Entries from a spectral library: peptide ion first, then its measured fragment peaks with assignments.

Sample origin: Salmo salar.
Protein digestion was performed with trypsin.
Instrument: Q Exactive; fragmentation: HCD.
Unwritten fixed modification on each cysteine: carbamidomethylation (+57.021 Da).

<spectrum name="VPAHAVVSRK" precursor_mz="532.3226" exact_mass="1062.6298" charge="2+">
<m_z>110.071 129.102 130.086 138.066 143.082 147.113 167.055 169.097 169.133 175.119 181.108 197.128 209.104 221.083 225.043 237.134 239.094 250.156 287.137 299.063 306.154 308.134 334.696 351.682 377.190 377.231 379.848 380.182 380.515 389.737 390.241 398.742 405.226 408.151 416.741 418.739 428.863 430.167 434.205 434.262 434.534 434.867 435.196 439.253 460.286 468.273 473.779 476.261 482.718 482.787 489.315 523.317 571.347 575.328 588.381 632.329 642.392 659.418 668.372 739.415 796.475 850.479 867.512 965.566</m_z>
<I>41.5 15.7 10.6 6.1 4.4 6.6 13.7 9.6 25.3 9.3 6.6 22.7 24.0 6.9 14.3 4.6 25.4 5.4 5.9 8.7 25.3 6.5 26.2 9.2 9.1 7.6 6.1 7.8 11.2 5.3 7.6 85.0 8.1 7.3 6.2 27.1 7.7 21.5 6.2 17.8 30.5 7.9 10.4 16.8 9.9 29.8 7.9 7.0 6.5 100.0 22.1 8.8 5.3 5.4 31.6 7.6 4.8 65.1 8.4 5.7 15.4 5.4 30.2 5.5</I>
<annotation>"H immonium" "y1-H2O" "y1-NH3" "" "" "y1" "" "int(PA)" "a2" "" "int(AH-CO)" "b2" "int(AH)" "" "" "" "" "b3-H2O" "" "" "int(PAH)" "" "" "" "int(PAHA)" "a4" "" "" "" "y7-H2O(2+)" "y3" "y7(2+)" "b4" "" "" "" "" "" "" "y8(2+)" "" "" "" "" "" "" "y9-H2O(2+)" "b5" "" "y9(2+)" "y4" "parent-H2O(2+)" "" "b6" "y5" "" "y6-NH3" "y6" "" "" "y7" "y8-NH3" "y8" ""</annotation>
</spectrum>
Confidence: 99%